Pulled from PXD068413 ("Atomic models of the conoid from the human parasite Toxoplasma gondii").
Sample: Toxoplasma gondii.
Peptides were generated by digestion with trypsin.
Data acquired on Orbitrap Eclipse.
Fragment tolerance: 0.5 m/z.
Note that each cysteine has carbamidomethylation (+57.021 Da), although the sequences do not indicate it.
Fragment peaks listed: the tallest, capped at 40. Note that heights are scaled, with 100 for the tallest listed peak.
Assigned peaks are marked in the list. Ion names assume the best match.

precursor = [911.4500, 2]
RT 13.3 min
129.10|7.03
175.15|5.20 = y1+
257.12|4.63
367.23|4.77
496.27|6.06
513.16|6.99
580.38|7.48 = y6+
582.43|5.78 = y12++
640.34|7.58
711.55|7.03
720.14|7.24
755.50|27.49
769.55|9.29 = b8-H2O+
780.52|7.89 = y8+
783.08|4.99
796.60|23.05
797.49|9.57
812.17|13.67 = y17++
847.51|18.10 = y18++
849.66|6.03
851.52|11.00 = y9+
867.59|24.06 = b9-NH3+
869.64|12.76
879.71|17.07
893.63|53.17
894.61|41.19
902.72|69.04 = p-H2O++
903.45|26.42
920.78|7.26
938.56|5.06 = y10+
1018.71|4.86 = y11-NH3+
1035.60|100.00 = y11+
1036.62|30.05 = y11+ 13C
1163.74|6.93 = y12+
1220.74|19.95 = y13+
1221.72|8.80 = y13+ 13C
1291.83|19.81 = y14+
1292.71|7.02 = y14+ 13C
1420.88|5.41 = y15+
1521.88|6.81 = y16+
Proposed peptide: QATTEAGKPSATVSGSSSR, high, 99%
Mods: none | Elemental formula: C72H124N24O31 | Precursor mass error: -0.5 ppm | Share of listed intensity explained: 58% | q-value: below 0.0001 | Protein match: DEAD/DEAH box helicase domain-containing protein (TGME49_309570, A0A125YHN4) | Location: 50-68 | Taxon: Toxoplasma gondii | Measured neutral mass: 1820.885 Da | Order taken from the database: T12-V13, S14-S18